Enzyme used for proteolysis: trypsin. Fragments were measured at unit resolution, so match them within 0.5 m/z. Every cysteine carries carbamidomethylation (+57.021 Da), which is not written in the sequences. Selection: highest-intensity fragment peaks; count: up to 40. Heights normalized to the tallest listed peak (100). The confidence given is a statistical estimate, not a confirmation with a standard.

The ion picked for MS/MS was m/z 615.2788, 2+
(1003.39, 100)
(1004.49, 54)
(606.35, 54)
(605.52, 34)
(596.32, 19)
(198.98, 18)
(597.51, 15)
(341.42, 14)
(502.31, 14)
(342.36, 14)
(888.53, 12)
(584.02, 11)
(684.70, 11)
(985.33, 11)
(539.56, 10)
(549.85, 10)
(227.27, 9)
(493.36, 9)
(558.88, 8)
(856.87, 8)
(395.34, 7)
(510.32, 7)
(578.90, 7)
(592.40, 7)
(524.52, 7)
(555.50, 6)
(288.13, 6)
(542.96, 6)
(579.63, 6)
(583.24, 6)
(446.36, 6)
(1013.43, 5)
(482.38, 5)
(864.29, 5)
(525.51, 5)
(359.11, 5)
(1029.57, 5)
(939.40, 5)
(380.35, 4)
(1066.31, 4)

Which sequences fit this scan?
LLDGM(+15.99)CETFK
Reliability: almost certain

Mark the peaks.
b2+	227.27
b3+	342.36
y3+	395.34
y8-H2O++	493.36
y8++	502.31
y4+	524.52
y9-H2O++	549.85
y9++	558.88
precursor-H2O++	606.35
y7+	888.53
y8+	1003.39
y8+ iso1	1004.49

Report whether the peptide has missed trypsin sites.
No site was missed.